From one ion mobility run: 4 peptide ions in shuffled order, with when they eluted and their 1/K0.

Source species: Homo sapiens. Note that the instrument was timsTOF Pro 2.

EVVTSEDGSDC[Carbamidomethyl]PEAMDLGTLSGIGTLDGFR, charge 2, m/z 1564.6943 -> 1/K0 1.275, RT 18.2 min
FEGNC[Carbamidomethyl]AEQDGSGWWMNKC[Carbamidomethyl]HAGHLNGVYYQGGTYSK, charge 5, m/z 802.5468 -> 1/K0 0.931, RT 12.4 min
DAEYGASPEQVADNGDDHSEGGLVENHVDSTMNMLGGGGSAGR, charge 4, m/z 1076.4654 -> 1/K0 0.973, RT 13.2 min
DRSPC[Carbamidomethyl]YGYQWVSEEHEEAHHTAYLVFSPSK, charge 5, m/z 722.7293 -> 1/K0 0.929, RT 13.6 min